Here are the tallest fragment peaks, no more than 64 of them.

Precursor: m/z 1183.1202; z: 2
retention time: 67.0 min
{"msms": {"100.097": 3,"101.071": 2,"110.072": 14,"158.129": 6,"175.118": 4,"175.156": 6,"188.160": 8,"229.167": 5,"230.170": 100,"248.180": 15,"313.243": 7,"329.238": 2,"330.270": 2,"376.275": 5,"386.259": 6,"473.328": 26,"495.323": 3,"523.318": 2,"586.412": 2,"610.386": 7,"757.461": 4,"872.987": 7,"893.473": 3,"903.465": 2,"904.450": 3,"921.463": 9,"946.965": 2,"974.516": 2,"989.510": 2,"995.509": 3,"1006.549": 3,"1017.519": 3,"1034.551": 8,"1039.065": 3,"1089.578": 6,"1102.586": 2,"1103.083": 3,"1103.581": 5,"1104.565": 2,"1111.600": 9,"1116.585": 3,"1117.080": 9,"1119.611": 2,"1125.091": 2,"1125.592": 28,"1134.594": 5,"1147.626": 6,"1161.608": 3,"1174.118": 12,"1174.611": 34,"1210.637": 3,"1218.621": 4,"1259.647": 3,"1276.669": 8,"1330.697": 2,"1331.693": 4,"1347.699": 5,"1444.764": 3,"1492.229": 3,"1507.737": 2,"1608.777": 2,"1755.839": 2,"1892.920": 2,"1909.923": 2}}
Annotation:
ion	m/z
a_1	101.071
imm(H)	110.072
whole tag	230.170
y_2	473.328
int HK(tmt)	495.323
y_3	610.386
y_4	757.461
a_6	893.473
b_6-H2O	903.465
b_6-NH3	904.450
b_6	921.463
b_14++	946.965
a_7	1006.549
b_7-NH3	1017.519
b_7	1034.551
y_14++	1039.065
y_7	1089.578
b_15-H2O++	1116.585
b_15-NH3++	1117.080
b_15++	1125.592
b_8	1147.626
parent-H2O++	1174.118
parent-NH3++	1174.611
y_8	1218.621
b_9-NH3	1259.647
b_9	1276.669
b_10-NH3	1330.697
y_9	1331.693
b_10	1347.699
y_10	1444.764
b_11	1507.737
b_12	1608.777
b_13	1755.839
b_14	1892.920
Call: QC(cam)STSK(tmt)LLEAC(cam)TFHK(tmt)P [99%]
Error: -3.3 ppm | Protein match: Serotransferrin (TF, Q29443) | Residues: 689-704 | Precursor neutral mass: 2364.226 Da | Order not fixed by the main ion series: Q1-C2, S3-K6

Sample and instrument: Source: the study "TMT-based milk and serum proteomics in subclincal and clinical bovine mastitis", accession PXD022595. Sample source (organism): Bos taurus. Conditions of this sample: material: serum. Proteins were digested with trypsin. The mass spectrometer used for acquisition was Q Exactive.